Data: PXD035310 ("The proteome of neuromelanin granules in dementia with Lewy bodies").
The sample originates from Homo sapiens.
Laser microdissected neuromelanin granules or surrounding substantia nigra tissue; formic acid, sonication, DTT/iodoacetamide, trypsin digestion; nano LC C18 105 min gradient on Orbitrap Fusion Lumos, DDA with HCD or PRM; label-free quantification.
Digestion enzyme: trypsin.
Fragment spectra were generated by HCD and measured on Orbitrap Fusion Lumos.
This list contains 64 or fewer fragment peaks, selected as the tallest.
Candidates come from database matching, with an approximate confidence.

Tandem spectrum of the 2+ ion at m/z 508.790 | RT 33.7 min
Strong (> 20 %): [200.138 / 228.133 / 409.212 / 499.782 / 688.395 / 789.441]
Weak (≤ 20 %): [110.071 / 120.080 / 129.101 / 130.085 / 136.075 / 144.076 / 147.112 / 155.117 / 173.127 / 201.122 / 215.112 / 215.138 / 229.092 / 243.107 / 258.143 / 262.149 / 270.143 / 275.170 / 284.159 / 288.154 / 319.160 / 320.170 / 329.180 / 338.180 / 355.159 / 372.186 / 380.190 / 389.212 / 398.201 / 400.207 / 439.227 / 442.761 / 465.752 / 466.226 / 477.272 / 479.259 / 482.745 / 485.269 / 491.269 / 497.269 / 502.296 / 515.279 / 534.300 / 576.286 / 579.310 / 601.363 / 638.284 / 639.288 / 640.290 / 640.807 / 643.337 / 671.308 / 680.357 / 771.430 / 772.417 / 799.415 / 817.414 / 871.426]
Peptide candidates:
* (+57.02)-GLTSVINQK (medium)
Precursor neutral mass: 1015.565 Da
Annotated peaks:
ion	m/z
y1+ +K	147.112
y2+ +Q	275.170
y3+ +N	389.212
y4+ +I	502.296
y5+ +V	601.363
y6+ +S	688.395
y7+ +T	789.441
b2+ +(+57.02)-GL	228.133
b3+ +T	329.180
b5+ +SV	515.279
y1-H2O+	129.101
y1-NH3+	130.085
y2-NH3+	258.143
y3-NH3+	372.186
y4-NH3+	485.269
y7-H2O+	771.430
y7-NH3+	772.417
y8-H2O++	442.761
b4-H2O+	398.201
b5-H2O+	497.269
a2+	200.138
prec-H2O++	499.782
internal NQ-CO	215.112
internal LT	215.138
internal NQ	243.107
internal TSV-H2O	270.143
internal TSV	288.154